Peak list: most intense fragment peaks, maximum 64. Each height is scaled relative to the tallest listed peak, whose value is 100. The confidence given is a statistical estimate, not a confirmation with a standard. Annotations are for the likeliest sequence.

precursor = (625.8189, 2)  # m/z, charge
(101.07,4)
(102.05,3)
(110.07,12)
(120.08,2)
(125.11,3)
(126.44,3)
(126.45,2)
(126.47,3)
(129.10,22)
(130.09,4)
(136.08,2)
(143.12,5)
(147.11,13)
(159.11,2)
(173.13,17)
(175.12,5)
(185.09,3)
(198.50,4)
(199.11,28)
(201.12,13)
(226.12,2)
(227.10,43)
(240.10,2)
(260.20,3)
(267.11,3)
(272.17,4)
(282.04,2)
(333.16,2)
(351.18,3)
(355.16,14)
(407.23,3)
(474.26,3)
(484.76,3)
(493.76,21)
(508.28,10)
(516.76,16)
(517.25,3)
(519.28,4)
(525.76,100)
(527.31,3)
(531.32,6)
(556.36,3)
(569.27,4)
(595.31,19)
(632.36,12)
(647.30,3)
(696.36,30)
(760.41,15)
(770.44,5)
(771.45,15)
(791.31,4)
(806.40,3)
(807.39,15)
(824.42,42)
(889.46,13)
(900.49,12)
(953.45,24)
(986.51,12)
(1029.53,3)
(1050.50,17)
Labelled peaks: 101.07 = Imm-Q, 102.05 = Imm-E, 129.10 = y1-H2O+, 130.09 = y1-NH3+, 147.11 = y1+, 173.13 = a2+, 185.09 = SP internal, 199.11 = PE-CO internal, 201.12 = b2+, 227.10 = PE internal, 260.20 = y2+, 355.16 = PEQ internal, 407.23 = y3+, 493.76 = y9-CH4SO++, 508.28 = y4+, 516.76 = y9-H2O++, 517.25 = y9-NH3++, 525.76 = y9++, 569.27 = y10++, 595.31 = y5+, 632.36 = y6-CH4SO+, 696.36 = y6+, 760.41 = y7-CH4SO+, 806.40 = y7-H2O+, 807.39 = y7-NH3+, 824.42 = y7+, 889.46 = y8-CH4SO+, 953.45 = y8+, 986.51 = y9-CH4SO+, 1050.50 = y9+
Best candidate: LSPEQTSTM(+15.99)IK
Certainty: very high
Next best: none
Modified residues: oxidation on M9
Precursor error: +0.7 ppm
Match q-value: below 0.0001
Protein match: Piwi domain-containing protein (SMACR_08605, A0A8S8ZP79)
Residues: 398-408
Taxon: Sordaria macrospora
Order not shown by the fragments: none

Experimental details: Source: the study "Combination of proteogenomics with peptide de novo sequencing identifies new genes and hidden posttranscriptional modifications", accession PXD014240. The sample was sourced from Sordaria macrospora. Sample details: strain: R19027 (wild type); genotype: wild type; genome: PRJNA391581; material: mycelium; time: 7 days; medium: BMM liquid medium; method: trypsin digestion, pH 8. For digestion, trypsin was used.